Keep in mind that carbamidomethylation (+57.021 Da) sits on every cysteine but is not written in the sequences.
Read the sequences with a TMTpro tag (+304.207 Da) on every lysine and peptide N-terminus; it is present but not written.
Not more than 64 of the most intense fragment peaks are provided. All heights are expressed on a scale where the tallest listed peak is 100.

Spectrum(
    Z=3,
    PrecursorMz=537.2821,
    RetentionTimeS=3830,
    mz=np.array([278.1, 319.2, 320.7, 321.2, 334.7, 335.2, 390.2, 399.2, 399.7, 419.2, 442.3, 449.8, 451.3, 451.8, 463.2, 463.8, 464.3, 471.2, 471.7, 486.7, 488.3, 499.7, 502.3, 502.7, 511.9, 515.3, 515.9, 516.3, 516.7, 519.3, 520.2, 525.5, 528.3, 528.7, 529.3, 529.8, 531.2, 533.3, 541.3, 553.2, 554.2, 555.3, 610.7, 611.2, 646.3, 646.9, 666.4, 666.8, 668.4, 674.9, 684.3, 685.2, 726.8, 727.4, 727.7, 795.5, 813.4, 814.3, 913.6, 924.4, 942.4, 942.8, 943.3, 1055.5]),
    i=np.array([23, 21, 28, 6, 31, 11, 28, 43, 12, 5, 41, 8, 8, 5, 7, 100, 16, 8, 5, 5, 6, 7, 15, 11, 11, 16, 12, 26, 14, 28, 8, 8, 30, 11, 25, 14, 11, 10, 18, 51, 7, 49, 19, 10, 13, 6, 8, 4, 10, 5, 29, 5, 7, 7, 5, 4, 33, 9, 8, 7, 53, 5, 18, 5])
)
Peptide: HLIEEMYAGSR (confidence 0.99)
Mods: only the fixed ones
Monoisotopic mass: 1608.8255 Da
Precursor error: -0.6 ppm
Intensity explained: 62%
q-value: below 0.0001
Source protein: Long-chain-fatty-acid--CoA ligase (KY5_2677c, A0A291Q882)
Position in protein: 617-627
Observed mass: 1608.824 Da
Stretches of unproven order: S10-R11
Peaks accounted for: b5^2+ 463.8 | y8 942.4 | y5 553.2 | b2 555.3 | b4^2+ 399.2 | b1 442.3 | y7 813.4 | b3^2+ 334.7 | y9^2+ 528.3 | y6 684.3 | y9-18^2+ 519.3 | y4 390.2 | b2^2+ 278.1 | y3 319.2 | b7^2+ 610.7 | b6^2+ 529.8 | b8^2+ 646.3 | b3 668.4 | y7 isotope 814.3 | y5 isotope 554.2 | y8-18 924.4 | y9 1055.5 | y6 isotope 685.2 | b9^2+ 674.9 | y8^2+ 471.7

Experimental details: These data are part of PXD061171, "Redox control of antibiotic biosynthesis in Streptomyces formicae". Organism(s): Streptomyces formicae. Recorded for this sample: material: whole-cell biomass; medium: SFM agar; time: 5 days growth. Proteolytic enzyme: trypsin. Instrument = Orbitrap Eclipse; fragmentation = CID. The fragment scans are low resolution (about ±0.5 m/z).